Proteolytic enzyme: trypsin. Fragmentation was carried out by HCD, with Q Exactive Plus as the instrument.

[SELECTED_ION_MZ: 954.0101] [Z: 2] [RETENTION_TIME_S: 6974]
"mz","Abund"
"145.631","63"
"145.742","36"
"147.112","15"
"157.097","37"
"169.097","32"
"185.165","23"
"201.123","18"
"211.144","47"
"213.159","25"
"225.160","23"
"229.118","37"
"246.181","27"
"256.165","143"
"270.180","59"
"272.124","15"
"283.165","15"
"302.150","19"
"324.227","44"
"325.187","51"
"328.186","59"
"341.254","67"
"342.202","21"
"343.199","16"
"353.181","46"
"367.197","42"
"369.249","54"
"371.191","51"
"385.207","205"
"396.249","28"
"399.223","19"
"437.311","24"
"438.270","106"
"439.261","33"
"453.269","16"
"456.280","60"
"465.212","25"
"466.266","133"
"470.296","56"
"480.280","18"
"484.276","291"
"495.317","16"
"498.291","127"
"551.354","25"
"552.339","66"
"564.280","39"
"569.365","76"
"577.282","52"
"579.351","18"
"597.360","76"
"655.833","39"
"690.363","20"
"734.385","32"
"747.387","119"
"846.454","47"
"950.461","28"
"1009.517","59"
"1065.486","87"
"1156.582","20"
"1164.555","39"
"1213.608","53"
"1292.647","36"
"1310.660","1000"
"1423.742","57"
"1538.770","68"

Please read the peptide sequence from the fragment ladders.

Since the precursor at m/z 954.0101 has charge 2+, its neutral mass is 1906.006 Da.

y ladder (C-terminus first), start = water + proton (19.018):
y1 147.112: +128.094 = K
y2 246.181: +99.069 = V
y ion 577.282: +331.101 = a stretch that the mass alone does not identify
y ion 690.363: +113.081 = L/I
y ion 747.387: +57.024 = G
y ion 846.454: +99.067 = V
y ion 1009.517: +163.063 = Y
y ion 1156.582: +147.065 = F
y ion 1213.608: +57.026 = G
y ion 1310.660: +97.052 = P
y ion 1423.742: +113.082 = L/I
y ion 1538.770: +115.028 = D
Last y -> MH+ (whole peptide): 368.24 = a stretch that the mass alone does not identify

The b ladder begins at 1.007 (a proton) and is read from the N-terminus:
b ion 157.097: +156.090 = a gap that may be R, or G + V (this step gives no order)
b ion 256.165: +99.068 = V
b ion 369.249: +113.084 = L/I
b ion 484.276: +115.027 = D
b ion 597.360: +113.084 = L/I

That gives (156.090 Da)VLDLPGFYVGL(331.101 Da)VK; these steps do not settle the rest. Any L could be I.

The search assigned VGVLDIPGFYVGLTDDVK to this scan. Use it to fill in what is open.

VG accounts for the 156.090 gap (calc. 156.090).
TDD accounts for the 331.101 gap (calc. 331.102).
Total: 1906.009 Da calculated, 1906.006 Da from the precursor.

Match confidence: 99%
Peak identities: 147.112 -> y1, 157.097 -> b2, 185.165 -> int. VL-CO, 201.123 -> int. LD-CO, 211.144 -> int. IP, 213.159 -> int. VL, 229.118 -> int. LD, 246.181 -> y2, 256.165 -> b3, 270.180 -> int. GVL, 302.150 -> int. PGF, 328.186 -> int. VLD, 341.254 -> a4, 342.202 -> int. LDI, 343.199 -> y3-H2O, 369.249 -> b4, 385.207 -> int. GVLD, 456.280 -> a5, 465.212 -> int. PGFY, 466.266 -> b5-H2O, 484.276 -> b5, 564.280 -> int. PGFYV, 569.365 -> a6, 577.282 -> y5, 579.351 -> b6-H2O, 597.360 -> b6, 655.833 -> y12^2, 690.363 -> y6, 747.387 -> y7, 846.454 -> y8, 1009.517 -> y9, 1156.582 -> y10, 1213.608 -> y11, 1292.647 -> y12-H2O, 1310.660 -> y12, 1423.742 -> y13, 1538.770 -> y14